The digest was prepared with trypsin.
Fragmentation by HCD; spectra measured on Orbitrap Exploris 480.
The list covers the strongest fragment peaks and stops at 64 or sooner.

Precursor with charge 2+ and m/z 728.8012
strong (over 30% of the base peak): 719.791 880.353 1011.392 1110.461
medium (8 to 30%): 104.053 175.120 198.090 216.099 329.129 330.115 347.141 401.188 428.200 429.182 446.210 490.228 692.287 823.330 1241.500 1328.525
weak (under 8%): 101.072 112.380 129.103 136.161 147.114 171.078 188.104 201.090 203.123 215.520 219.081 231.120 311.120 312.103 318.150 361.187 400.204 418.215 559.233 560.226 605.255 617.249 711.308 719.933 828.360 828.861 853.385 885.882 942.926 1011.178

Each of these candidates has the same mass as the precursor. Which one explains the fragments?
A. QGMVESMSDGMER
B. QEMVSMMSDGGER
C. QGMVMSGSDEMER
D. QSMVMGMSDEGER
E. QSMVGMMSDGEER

It's D: QSMVMGMSDEGER.

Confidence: 99%
Ion assignments:
1011.392 → y9
880.353 → y8
719.791 → p-H2O++
1110.461 → y10
1241.500 → y11
347.141 → b3
692.287 → y6
329.129 → b3-H2O
490.228 → y4
104.053 → immonium M
216.099 → b2
429.182 → b4-NH3
823.330 → y7
198.090 → b2-H2O
175.120 → y1
330.115 → b3-NH3
446.210 → b4
1328.525 → y12
428.200 → b4-H2O
617.249 → b6-NH3
188.104 → a2
101.072 → a1
361.187 → y3
318.150 → int. SMV
605.255 → y5
560.226 → b5-NH3
219.081 → int. SM
418.215 → a4